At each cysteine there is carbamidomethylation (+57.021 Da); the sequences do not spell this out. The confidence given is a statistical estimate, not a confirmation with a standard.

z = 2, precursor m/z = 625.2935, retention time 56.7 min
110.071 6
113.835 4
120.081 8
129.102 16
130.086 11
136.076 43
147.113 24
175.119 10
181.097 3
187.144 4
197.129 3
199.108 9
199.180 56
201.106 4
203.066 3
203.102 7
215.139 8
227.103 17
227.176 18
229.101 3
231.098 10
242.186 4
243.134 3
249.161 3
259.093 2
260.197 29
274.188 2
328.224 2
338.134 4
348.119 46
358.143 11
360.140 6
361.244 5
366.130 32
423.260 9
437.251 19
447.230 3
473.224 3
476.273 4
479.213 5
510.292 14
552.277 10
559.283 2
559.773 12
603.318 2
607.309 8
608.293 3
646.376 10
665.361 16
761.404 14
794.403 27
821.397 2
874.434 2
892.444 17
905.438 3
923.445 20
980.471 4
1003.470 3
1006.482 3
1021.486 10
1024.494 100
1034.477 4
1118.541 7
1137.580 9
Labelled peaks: 147.113 = y1 | 260.197 = y2 | 361.244 = y3 | 476.273 = y4 | 646.376 = y6 | 761.404 = y7 | 892.444 = y8 | 1021.486 = y9 | 1118.541 = y10 | 559.773 = y10^2 | 229.101 = b2 | 358.143 = b3 | 129.102 = y1-H2O | 130.086 = y1-NH3 | 242.186 = y2-H2O | 874.434 = y8-H2O | 1003.470 = y9-H2O | 201.106 = a2
Possible sequences:
- MPEMN[Deamidated]GIDTLK | 0.99
Elemental formula: C52H88N12O19S2 | Monoisotopic mass: 1248.5730 Da | Precursor mass error: -0.5 ppm | Share of listed intensity explained: 24% | Bond coverage: 9 of 10 | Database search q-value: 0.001 | Precursor neutral mass: 1248.572 Da | Residues whose order the peaks leave open: G6-I7

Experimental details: Enzyme used for proteolysis: trypsin. The mass spectrometer used was Orbitrap Exploris 480, with HCD as the fragmentation method.